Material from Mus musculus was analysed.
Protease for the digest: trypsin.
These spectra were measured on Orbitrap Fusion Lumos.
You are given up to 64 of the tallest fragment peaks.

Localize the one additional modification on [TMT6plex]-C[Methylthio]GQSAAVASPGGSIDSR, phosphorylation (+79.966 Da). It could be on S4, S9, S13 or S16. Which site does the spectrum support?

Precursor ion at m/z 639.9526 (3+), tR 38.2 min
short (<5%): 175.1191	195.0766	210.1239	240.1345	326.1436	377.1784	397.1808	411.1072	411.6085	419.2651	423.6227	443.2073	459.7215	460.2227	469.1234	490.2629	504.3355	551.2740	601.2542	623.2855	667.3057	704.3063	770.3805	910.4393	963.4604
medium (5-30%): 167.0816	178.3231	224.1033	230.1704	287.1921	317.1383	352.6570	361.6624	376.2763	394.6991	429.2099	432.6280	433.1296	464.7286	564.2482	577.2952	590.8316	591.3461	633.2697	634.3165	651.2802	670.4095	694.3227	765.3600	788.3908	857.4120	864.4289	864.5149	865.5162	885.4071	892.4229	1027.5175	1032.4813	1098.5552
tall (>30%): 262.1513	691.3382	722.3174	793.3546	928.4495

Modified at S9: [TMT6plex]-C[Methylthio]GQSAAVAS[Phospho]PGGSIDSR. Modification at S9 explains y6 at 634.3165, y7 at 691.3382 and y8 at 788.3908; modification at S13 does not. Fits S9, not S4: b4 at 651.2802, b5 at 722.3174 and b6 at 793.3546. With the modification on S9 there is a fit to y2 at 262.1513, y7 at 691.3382 and y8 at 788.3908; with it on S16 there is not.

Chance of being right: 0.99
Annotation: y1 175.1191 | tag ion 230.1704 | y2 262.1513 | y3 377.1784 | y8(2+) 394.6991 | y9-H3PO4(2+) 429.2099 | y10-H3PO4(2+) 464.7286 | y4 490.2629 | b3 564.2482 | y5 577.2952 | a4 623.2855 | b4-H2O 633.2697 | y6 634.3165 | b4 651.2802 | y7 691.3382 | a5 694.3227 | b5-H2O 704.3063 | b5 722.3174 | a6 765.3600 | y8-H2O 770.3805 | y8 788.3908 | b6 793.3546 | y9-H3PO4 857.4120 | a7 864.4289 | b7 892.4229 | y10-H3PO4 928.4495 | b8 963.4604 | y11-H3PO4 1027.5175 | b9-H3PO4 1032.4813 | y12-H3PO4 1098.5552